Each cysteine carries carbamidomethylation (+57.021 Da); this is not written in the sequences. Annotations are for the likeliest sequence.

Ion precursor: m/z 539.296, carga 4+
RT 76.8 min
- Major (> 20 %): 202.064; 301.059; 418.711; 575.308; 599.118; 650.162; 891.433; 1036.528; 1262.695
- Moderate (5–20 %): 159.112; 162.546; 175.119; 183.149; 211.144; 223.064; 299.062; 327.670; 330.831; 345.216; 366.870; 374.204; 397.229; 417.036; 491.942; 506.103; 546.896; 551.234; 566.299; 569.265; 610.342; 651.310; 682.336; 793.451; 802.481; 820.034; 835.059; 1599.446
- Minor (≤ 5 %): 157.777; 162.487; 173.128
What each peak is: y1 at 175.12; y6^2 at 374.20; b5-H2O at 551.23; y10-H2O^2 at 566.30; y10^2 at 575.31; y5 at 610.34; b6 at 682.34; y9 at 1036.53; y11 at 1262.70
Putative peptide: ACHSLLPLLLTTSHHNALR
How sure: 90%
Intensity explained: 29%; Bond coverage: 7 of 18; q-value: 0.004; Measured neutral mass: 2153.155 Da; Specificity: one end was not made by the enzyme; Order not shown by the fragments: A1-L6, P7-L8, T11-S13, H15-L18

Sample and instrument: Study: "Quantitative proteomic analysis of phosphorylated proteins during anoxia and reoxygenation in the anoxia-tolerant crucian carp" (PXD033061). Derived from Carassius carassius. Recorded for this sample: material: brain; extract: phosphopeptides (TiO2 enrichment). The proteins had been digested by trypsin. The instrument was Q Exactive.